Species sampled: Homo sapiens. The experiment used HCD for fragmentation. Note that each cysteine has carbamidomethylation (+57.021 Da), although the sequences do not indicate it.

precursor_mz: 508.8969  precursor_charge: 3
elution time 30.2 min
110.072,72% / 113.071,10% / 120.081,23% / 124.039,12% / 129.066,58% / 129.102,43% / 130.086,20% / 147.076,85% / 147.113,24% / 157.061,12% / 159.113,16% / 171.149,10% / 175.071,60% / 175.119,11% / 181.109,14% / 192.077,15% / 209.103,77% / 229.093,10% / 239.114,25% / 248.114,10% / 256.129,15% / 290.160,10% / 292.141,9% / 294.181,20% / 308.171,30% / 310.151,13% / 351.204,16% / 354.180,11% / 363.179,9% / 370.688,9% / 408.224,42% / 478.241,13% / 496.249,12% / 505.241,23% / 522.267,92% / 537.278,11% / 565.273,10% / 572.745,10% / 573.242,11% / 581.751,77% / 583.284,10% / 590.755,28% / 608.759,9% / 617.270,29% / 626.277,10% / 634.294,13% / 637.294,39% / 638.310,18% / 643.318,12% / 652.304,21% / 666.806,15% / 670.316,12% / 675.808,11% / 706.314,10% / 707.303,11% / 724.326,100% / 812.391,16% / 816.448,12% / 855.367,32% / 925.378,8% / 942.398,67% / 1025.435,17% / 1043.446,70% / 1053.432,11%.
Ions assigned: 147.113 -> y1 +K | 294.181 -> y2 +F | 351.204 -> y3 +G | 408.224 -> y4 +G | 522.267 -> y5 +N | 637.294 -> y6 +D | 724.326 -> y7 +S | 855.367 -> y8 +M | 942.398 -> y9 +S | 1043.446 -> y10 +T | 590.755 -> y11(2+) +H | 626.277 -> y12(2+) +A | 675.808 -> y13(2+) +V | 175.071 -> b2 +SS | 583.284 -> b6 | 670.316 -> b7 +S | 129.102 -> y1-H2O | 130.086 -> y1-NH3 | 505.241 -> y5-NH3 | 706.314 -> y7-H2O | 707.303 -> y7-NH3 | 925.378 -> y9-NH3 | 1025.435 -> y10-H2O | 581.751 -> y11-H2O(2+) | 617.270 -> y12-H2O(2+) | 666.806 -> y13-H2O(2+) | 157.061 -> b2-H2O | 256.129 -> b3-H2O | 565.273 -> b6-H2O | 652.304 -> b7-H2O | 147.076 -> a2 | 181.109 -> internal AH-CO | 209.103 -> internal AH | 229.093 -> internal NGG | 239.114 -> internal HT | 292.141 -> internal AHT-H2O | 308.171 -> internal VAH | 310.151 -> internal AHT | 110.072 -> imm(H) | 120.081 -> imm(F)
Possible identities:
1. SSVAHTSMSDNGGFK | confident, 99%
Formula: C62H97N19O24S | Calculated monoisotopic mass: 1523.6675 Da | Precursor mass error: +0.9 ppm | Explained intensity: 80% | Source protein: U5 small nuclear ribonucleoprotein TSSC4 (TSSC4, Q9Y5U2) | Protein positions: 109-123 | Species: Homo sapiens | Precursor neutral mass: 1523.669 Da | Order not fixed by the main ion series: none